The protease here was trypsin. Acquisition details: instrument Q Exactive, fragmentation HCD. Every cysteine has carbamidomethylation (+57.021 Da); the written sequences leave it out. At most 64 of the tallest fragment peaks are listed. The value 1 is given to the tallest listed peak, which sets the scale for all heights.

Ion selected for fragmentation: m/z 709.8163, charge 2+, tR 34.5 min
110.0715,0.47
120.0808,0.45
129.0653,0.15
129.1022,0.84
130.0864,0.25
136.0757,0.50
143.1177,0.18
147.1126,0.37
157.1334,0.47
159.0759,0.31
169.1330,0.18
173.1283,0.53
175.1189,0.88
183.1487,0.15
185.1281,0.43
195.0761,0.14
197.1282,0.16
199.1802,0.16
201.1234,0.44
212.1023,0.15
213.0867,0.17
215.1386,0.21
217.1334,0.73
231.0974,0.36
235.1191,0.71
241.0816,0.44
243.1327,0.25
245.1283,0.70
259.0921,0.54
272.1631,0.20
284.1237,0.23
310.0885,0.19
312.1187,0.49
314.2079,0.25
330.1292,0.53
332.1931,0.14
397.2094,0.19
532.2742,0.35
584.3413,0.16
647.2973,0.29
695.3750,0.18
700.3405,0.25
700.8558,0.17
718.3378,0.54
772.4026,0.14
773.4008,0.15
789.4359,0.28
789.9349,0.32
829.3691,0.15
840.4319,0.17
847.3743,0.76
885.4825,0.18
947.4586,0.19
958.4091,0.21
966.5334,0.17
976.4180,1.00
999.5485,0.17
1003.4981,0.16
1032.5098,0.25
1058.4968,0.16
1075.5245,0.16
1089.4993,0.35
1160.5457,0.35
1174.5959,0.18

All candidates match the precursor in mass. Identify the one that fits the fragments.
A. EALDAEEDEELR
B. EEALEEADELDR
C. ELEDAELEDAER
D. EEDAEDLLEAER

Select B (EEALEEADELDR). Matched b and y ions stand at 1 for A, 10 for B, 2 for C and 3 for D.

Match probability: 99%
Ion assignments: y1 at 175.1189, y4 at 532.2742, y5 at 647.2973, y6 at 718.3378, y7 at 847.3743, y8 at 976.4180, y9 at 1089.4993, y10 at 1160.5457, b2 at 259.0921, b3 at 330.1292, y7-H2O at 829.3691, y8-H2O at 958.4091, b2-H2O at 241.0816, b3-H2O at 312.1187, a2 at 231.0974